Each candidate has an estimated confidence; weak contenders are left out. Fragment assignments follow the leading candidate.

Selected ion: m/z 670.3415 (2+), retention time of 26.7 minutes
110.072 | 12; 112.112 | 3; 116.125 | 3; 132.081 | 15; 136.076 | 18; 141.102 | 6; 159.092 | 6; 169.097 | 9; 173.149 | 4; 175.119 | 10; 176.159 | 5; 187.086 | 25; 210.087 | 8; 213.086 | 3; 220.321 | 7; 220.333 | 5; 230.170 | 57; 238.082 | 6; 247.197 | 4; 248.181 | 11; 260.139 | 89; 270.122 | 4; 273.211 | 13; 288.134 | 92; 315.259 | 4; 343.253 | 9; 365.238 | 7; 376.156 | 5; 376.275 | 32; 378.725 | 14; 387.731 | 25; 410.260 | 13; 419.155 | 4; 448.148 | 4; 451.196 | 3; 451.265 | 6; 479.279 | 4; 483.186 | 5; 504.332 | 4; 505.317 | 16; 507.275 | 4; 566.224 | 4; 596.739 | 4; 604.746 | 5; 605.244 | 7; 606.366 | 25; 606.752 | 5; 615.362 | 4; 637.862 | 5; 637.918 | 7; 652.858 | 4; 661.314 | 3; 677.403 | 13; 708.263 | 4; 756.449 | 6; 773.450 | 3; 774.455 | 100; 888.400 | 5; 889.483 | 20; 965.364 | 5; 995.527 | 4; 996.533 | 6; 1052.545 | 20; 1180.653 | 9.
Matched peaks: y1 +K(tmt) 376.275, y2 +E 505.317, y3 +T 606.366, y4 +A 677.403, y5 +P 774.455, y5(2+) 387.731, y6 +D 889.483, y7 +Y 1052.545, b2 +TW 288.134, b3 +Y 451.196, b4 +D 566.224, y5-H2O 756.449, y5-H2O(2+) 378.725, b2-H2O 270.122, a2 260.139, int PA-CO 141.102, int PA 169.097, int DP 213.086, immonium Y 136.076, immonium W 159.092, tag ion 230.170
Call: TWYDPATEK(tmt)
Certainty: 0.99
Formula: C59[13C]4H91N12[15N]O19 | Theoretical neutral mass: 1338.6659 Da | Taxon: Oceanidesulfovibrio marinus

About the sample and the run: The sample was prepared from Oceanidesulfovibrio marinus. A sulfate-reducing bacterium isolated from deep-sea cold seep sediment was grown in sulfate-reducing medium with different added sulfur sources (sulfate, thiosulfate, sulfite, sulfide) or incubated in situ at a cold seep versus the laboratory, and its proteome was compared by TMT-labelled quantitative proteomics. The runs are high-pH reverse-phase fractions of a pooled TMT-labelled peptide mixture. Recorded for this sample: run type: fraction series; strain: CS1; material: cells. The proteins had been digested by trypsin. Fragment spectra were generated by HCD and measured on Q Exactive Plus.